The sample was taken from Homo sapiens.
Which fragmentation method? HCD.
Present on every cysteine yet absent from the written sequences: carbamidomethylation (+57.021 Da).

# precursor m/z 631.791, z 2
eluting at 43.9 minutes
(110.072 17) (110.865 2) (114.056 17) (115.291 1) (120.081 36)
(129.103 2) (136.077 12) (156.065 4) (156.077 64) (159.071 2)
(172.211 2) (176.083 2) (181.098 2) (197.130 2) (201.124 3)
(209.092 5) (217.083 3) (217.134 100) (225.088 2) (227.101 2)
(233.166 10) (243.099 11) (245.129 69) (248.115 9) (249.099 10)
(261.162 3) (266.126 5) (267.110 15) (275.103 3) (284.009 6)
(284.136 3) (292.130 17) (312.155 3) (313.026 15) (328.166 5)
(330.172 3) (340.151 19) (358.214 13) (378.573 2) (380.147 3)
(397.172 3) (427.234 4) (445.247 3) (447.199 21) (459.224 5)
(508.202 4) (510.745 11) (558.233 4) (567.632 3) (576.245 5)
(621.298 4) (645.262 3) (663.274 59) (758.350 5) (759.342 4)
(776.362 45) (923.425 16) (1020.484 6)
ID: (ac)-AEPFLSEYQH 99%
Molecular formula: C58H79N13O19
Monoisotopic mass: 1261.5615 Da
Protein match: Protein HEXIM1 (HEXIM1, O94992)
Position in protein: 2-11
Neutral mass: 1261.567 Da
Stretches of unproven order: none
Peak labels: 110.072 = imm. H, 114.056 = b1, 120.081 = imm. F, 136.077 = imm. Y, 156.077 = y1, 201.124 = internal-LS, 209.092 = internal-EP-H2O, 217.083 = internal-SE, 217.134 = internal-PF-CO, 225.088 = b2-H2O, 227.101 = internal-EP, 233.166 = internal-FL-CO, 243.099 = b2, 245.129 = internal-PF, 261.162 = internal-FL, 266.126 = y2-H2O, 267.110 = y2-NH3, 284.136 = y2, 292.130 = internal-YQ, 312.155 = a3, 340.151 = b3, 358.214 = internal-PFL, 380.147 = internal-SEY, 445.247 = internal-PFLS, 447.199 = y3, 508.202 = internal-SEYQ, 510.745 = y8²⁺, 558.233 = y4-H2O, 576.245 = y4, 645.262 = y5-H2O, 663.274 = y5, 758.350 = y6-H2O, 759.342 = y6-NH3, 776.362 = y6, 923.425 = y7, 1020.484 = y8